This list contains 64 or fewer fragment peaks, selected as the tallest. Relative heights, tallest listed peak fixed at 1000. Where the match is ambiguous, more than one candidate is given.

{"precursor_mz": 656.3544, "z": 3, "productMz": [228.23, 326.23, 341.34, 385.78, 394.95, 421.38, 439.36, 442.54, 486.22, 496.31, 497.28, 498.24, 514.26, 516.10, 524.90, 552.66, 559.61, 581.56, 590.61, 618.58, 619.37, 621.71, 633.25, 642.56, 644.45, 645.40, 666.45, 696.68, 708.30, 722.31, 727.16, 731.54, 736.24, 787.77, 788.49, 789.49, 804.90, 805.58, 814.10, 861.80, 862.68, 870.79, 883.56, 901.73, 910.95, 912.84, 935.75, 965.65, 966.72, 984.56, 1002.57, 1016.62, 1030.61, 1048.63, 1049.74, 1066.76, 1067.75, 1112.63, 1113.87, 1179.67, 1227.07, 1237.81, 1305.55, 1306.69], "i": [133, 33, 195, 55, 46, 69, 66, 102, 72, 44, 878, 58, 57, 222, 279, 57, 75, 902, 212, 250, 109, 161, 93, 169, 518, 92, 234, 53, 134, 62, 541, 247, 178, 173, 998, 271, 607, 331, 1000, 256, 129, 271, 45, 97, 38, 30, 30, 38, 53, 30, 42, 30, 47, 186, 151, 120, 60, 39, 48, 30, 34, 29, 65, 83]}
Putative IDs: {"LNLPDLPTTTIGSFPQSR[Label:13C(6)15N(4)]": "99%"}
Chemical formula: C81[13C]6H141N19[15N]4O28
From protein: 5-methyltetrahydropteroyltriglutamate--homocysteine methyltransferase (metE, A6QE38)
Location: 410-427
Stretches of unproven order: L1-N2, P4-D5, P7-T8, P15-R18
What each peak is: 497.28 (y4); 644.45 (y5); 731.54 (y6); 788.49 (y7); 394.95 (y7^2); 901.73 (y8); 1002.57 (y9); 552.66 (y10^2); 708.30 (y13^2); 814.10 (y15^2); 870.79 (y16^2); 228.23 (b2); 341.34 (b3); 666.45 (b6); 965.65 (b9); 1066.76 (b10); 1179.67 (b11); 590.61 (b11^2); 736.24 (b14^2); 984.56 (y9-H2O); 642.56 (y12-H2O^2); 421.38 (b4-NH3); 1048.63 (b10-H2O); 524.90 (b10-H2O^2); 581.56 (b11-H2O^2); 727.16 (b14-H2O^2); 498.24 (y4 iso1); 645.40 (y5 iso1); 789.49 (y7 iso1); 1049.74 (b10-H2O iso1); 1067.75 (b10 iso1)

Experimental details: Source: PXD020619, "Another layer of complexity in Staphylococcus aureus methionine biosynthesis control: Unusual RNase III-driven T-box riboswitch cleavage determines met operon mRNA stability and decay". Origin (species): Staphylococcus aureus subsp. aureus str. Newman. The proteins were cleaved with trypsin. Expect fragment mass errors of up to 0.5 m/z.